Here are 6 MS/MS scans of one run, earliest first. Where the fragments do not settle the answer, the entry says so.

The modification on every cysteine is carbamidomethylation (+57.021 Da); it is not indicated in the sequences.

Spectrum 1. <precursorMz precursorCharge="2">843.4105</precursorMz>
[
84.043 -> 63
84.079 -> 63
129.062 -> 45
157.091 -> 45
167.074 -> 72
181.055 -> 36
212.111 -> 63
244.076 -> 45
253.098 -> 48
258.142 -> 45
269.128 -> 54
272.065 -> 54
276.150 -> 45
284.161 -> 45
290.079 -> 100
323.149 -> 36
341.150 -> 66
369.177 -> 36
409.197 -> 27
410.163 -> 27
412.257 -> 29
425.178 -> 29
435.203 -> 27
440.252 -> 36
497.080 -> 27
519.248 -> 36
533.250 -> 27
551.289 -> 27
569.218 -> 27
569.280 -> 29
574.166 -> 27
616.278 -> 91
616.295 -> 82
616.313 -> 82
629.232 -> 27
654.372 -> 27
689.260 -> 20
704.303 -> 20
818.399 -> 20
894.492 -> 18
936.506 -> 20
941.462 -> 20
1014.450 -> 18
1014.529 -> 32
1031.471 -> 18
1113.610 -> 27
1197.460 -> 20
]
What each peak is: {"276.150": "y2+", "519.248": "y4+", "616.295": "y5+", "1014.529": "y9+", "1113.610": "y10+", "290.079": "b2+", "258.142": "y2-H2O+", "272.065": "b2-H2O+", "284.161": "internal VPS", "341.150": "internal PNE", "440.252": "internal PSVGV", "84.043": "immonium E-H2O", "84.079": "immonium K-NH3"}
Putative peptide: ECVPSVGVEIPNEEK
Match confidence: probable
Next best: none
Calculated monoisotopic mass: 1684.7978 Da
Precursor mass error: +5.1 ppm

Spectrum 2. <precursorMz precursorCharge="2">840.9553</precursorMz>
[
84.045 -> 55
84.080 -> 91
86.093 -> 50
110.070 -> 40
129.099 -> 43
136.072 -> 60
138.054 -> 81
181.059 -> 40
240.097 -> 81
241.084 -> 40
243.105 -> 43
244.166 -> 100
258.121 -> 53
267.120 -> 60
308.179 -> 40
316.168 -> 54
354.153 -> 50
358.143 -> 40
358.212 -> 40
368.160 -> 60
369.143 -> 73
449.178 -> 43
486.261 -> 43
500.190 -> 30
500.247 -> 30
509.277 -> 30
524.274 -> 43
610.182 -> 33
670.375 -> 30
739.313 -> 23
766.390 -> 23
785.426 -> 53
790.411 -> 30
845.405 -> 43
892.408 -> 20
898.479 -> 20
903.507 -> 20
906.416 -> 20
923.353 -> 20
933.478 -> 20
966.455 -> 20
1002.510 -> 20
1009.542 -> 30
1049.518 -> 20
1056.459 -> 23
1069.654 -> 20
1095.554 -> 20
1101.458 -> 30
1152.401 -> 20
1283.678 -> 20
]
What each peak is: {"244.166": "y2+", "358.212": "y3+", "486.261": "y4+", "670.375": "y6+", "785.426": "y7+", "898.479": "y8+", "1283.678": "y11+", "1009.542": "y9-H2O+", "509.277": "b5-NH3+", "766.390": "b7-NH3+", "86.093": "a1+", "84.045": "immonium E-H2O", "84.080": "immonium K-NH3"}
Putative peptide: IGLNQQEIDAIQNPK
Match confidence: secure
Next best: none
Calculated monoisotopic mass: 1679.8842 Da
Precursor mass error: +7.0 ppm
Taxon: Helicobacter pylori

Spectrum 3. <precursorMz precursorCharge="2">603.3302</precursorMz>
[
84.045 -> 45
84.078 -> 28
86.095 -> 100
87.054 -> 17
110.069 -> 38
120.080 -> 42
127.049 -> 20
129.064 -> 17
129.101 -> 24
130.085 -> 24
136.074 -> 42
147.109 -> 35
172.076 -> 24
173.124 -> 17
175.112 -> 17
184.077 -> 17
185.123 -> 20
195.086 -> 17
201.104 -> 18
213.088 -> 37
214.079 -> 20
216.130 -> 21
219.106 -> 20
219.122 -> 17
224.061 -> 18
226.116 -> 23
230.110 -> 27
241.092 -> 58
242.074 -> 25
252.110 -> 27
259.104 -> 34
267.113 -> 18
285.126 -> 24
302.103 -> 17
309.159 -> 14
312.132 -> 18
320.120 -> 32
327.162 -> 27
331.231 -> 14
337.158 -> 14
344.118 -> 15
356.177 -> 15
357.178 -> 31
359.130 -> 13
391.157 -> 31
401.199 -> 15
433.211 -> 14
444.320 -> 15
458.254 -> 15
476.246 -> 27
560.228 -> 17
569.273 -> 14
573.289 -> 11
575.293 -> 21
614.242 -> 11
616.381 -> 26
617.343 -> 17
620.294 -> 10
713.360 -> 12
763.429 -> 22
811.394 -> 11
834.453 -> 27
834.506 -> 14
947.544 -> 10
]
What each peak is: {"147.109": "y1+", "331.231": "y3+", "444.320": "y4+", "616.381": "y6+", "763.429": "y7+", "834.453": "y8+", "947.544": "y9+", "172.076": "b2+", "259.104": "b3+", "129.101": "y1-H2O+", "130.085": "y1-NH3+", "241.092": "b3-H2O+", "242.074": "b3-NH3+", "573.289": "b6-NH3+", "320.120": "internal FGD", "357.178": "internal GDIA", "391.157": "internal AFGD", "433.211": "internal FGDI", "84.078": "immonium K-NH3", "86.095": "immonium L/I", "87.054": "immonium N", "120.080": "immonium F"}
Putative peptide: GNSIAFGDIAIK
Match confidence: secure
Next best: none
Calculated monoisotopic mass: 1204.6452 Da
Precursor mass error: +0.5 ppm
Taxon: Helicobacter pylori

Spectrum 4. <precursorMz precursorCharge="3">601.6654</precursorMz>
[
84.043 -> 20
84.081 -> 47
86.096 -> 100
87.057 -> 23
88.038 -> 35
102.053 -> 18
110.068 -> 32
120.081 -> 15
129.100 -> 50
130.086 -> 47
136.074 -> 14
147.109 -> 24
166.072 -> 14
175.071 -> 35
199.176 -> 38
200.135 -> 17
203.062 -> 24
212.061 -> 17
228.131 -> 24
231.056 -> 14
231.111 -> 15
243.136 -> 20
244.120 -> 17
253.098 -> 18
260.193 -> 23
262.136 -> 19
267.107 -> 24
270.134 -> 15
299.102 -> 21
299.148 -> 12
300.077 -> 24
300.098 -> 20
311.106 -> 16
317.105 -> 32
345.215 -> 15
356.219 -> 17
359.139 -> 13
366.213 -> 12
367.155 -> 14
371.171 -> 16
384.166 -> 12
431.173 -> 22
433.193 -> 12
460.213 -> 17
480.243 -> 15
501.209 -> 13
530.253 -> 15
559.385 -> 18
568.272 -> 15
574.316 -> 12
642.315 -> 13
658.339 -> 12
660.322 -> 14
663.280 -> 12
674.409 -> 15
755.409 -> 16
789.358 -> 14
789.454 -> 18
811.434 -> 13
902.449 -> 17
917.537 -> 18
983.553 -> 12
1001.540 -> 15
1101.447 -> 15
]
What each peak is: {"147.109": "y1+", "260.193": "y2+", "559.385": "y5+", "674.409": "y6+", "789.454": "y7+", "917.537": "y8+", "574.316": "y10++", "203.062": "b2+", "317.105": "b3+", "129.100": "y1-H2O+", "130.086": "y1-NH3+", "1001.540": "y9-NH3+", "299.102": "b3-H2O+", "300.077": "b3-NH3+", "88.038": "a1+", "175.071": "a2+", "356.219": "internal ILE", "431.173": "internal DDSL", "84.043": "immonium E-H2O", "84.081": "immonium K-NH3", "86.096": "immonium L/I", "87.057": "immonium N", "102.053": "immonium E"}
Putative peptide: DSNIILETKDDSLVIK
Match confidence: secure
Next best: none
Calculated monoisotopic mass: 1801.9673 Da
Precursor mass error: +3.9 ppm

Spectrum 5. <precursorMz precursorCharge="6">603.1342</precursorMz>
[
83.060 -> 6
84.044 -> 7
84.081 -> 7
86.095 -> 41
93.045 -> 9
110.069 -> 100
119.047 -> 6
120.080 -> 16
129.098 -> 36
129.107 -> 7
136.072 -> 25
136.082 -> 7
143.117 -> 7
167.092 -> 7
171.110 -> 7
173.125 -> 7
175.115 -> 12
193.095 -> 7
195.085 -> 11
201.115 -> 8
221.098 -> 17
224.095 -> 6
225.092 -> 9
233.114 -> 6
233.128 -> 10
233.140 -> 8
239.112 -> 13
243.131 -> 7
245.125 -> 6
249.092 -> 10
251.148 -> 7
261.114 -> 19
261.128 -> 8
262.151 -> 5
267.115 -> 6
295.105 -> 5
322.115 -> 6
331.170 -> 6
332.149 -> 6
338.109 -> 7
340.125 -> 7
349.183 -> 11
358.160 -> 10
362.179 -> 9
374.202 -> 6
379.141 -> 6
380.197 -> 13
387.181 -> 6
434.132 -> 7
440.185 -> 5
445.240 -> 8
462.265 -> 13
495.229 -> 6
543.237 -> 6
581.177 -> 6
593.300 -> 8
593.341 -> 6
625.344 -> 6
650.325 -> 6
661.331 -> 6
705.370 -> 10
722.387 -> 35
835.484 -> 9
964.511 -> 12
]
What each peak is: {"175.115": "y1+", "262.151": "y2+", "349.183": "y3+", "462.265": "y4+", "625.344": "y5+", "722.387": "y6+", "835.484": "y7+", "964.511": "y8+", "245.125": "y2-NH3+", "331.170": "y3-H2O+", "332.149": "y3-NH3+", "445.240": "y4-NH3+", "705.370": "y6-NH3+", "129.098": "a2+", "143.117": "internal GI-CO", "167.092": "internal HG-CO", "171.110": "internal GI", "195.085": "internal HG", "233.128": "internal PY-CO", "239.112": "internal TH", "243.131": "internal EL", "251.148": "internal IH", "261.128": "internal PY", "322.115": "internal SDH-H2O", "340.125": "internal SDH", "362.179": "internal IHE-H2O", "374.202": "internal LPY", "380.197": "internal IHE", "84.044": "immonium E-H2O", "86.095": "immonium L/I", "110.069": "immonium H", "120.080": "immonium F"}
Putative peptide: GVISDHGYGQYFTHSTGHGIGLDIHELPYISSR
Match confidence: probable
Next best: none
Calculated monoisotopic mass: 3612.7386 Da
Precursor mass error: +6.3 ppm

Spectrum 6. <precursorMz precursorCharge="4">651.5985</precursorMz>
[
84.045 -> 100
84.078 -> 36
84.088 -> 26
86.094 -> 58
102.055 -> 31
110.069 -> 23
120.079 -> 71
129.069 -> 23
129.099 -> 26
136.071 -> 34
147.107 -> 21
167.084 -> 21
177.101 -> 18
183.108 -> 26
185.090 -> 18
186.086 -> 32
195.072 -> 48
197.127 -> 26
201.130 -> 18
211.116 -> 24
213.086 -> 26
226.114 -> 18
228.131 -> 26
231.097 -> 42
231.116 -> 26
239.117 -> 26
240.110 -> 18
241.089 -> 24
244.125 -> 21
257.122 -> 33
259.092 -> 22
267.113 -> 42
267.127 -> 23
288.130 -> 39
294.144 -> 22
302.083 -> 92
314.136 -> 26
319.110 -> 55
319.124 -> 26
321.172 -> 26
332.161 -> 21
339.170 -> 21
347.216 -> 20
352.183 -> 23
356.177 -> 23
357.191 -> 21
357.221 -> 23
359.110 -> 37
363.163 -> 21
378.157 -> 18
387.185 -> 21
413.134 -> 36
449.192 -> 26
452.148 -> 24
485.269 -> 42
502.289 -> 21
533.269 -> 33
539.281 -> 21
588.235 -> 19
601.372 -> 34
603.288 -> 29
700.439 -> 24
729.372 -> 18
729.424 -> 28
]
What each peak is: {"533.269": "y5+", "267.127": "y5++", "729.372": "y7+", "603.288": "b5+", "387.185": "y4-NH3+", "84.045": "immonium E-H2O", "84.078": "immonium K-NH3", "86.094": "immonium L/I", "102.055": "immonium E", "120.079": "immonium F"}
Putative peptide: RM[Oxidation]ALDLLGDENKIEFIPVEASAR
Match confidence: uncertain
Next best: none

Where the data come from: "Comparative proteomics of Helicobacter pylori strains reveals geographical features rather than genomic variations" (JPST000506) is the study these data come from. Sample conditions: organism: Helicobacter pylori. Protease for the digest: trypsin.